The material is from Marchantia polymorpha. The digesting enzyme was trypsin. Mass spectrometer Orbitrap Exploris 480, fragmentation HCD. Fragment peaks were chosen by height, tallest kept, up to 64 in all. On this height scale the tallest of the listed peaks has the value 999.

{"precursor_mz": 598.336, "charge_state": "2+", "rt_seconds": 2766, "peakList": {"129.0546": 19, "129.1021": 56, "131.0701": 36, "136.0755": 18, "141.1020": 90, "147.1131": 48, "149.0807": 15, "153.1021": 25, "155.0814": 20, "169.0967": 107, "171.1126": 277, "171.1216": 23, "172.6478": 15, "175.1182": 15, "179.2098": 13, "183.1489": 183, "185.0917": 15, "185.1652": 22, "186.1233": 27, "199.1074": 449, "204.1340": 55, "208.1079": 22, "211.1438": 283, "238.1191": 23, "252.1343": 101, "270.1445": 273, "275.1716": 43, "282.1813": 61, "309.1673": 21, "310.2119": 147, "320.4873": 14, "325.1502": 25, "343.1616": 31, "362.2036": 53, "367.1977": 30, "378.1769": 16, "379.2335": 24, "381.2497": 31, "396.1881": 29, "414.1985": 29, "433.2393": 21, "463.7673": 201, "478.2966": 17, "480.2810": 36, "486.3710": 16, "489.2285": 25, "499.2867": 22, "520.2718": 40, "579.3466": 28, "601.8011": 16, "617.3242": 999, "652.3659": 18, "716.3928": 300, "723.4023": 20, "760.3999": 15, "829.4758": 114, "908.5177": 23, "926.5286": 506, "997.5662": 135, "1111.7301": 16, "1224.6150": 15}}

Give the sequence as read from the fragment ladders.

Since the precursor at m/z 598.336 has charge 2+, its neutral mass is 1194.657 Da.

Start at 19.018 (water plus a proton) and follow the y series from the C-terminus:
y1 147.1131: +128.0953 = K
y2 204.1340: +57.0209 = G
y3 275.1716: +71.0376 = A
y4 362.2036: +87.0320 = S
y5 433.2393: +71.0357 = A
y6 520.2718: +87.0325 = S
y7 617.3242: +97.0524 = P
y8 716.3928: +99.0686 = V
y9 829.4758: +113.0830 = L/I
y10 926.5286: +97.0528 = P
y11 997.5662: +71.0376 = A
The gap from the last y ion to the whole peptide (MH+) is 198.10, which corresponds to tentatively P + T, order unknown

b ladder from the N-terminus, baseline proton = 1.007:
b2 199.1074: +198.1001 = tentatively P + T, order unknown
b3 270.1445: +71.0371 = A
b4 367.1977: +97.0532 = P
b5 480.2810: +113.0833 = L/I
b6 579.3466: +99.0656 = V

Combined: <198.1001>APLVPSASAGK. These steps give only the mass of each gap. I and L are not distinguished.

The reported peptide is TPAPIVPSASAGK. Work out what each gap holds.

Gap 198.1001 -> TP (198.100)
Total: 1194.661 Da calculated, 1194.657 Da from the precursor.

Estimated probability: 0.99
Peak identities: 129.1021 (y1-H2O), 141.1020 (internal PA-CO), 147.1131 (y1), 169.0967 (internal PA), 171.1126 (a2), 183.1489 (internal PI-CO), 185.0917 (internal PS), 186.1233 (y2-H2O), 199.1074 (b2), 204.1340 (y2), 211.1438 (internal PI), 252.1343 (b3-H2O), 270.1445 (b3), 275.1716 (y3), 282.1813 (internal API), 309.1673 (y7 2+), 310.2119 (internal PIV), 343.1616 (internal PSAS), 362.2036 (y4), 367.1977 (b4), 379.2335 (internal PAPI), 381.2497 (internal APIV), 414.1985 (internal PSASA), 433.2393 (y5), 463.7673 (y10 2+), 480.2810 (b5), 499.2867 (y11 2+), 520.2718 (y6), 579.3466 (b6), 617.3242 (y7), 716.3928 (y8), 829.4758 (y9), 908.5177 (y10-H2O), 926.5286 (y10), 997.5662 (y11)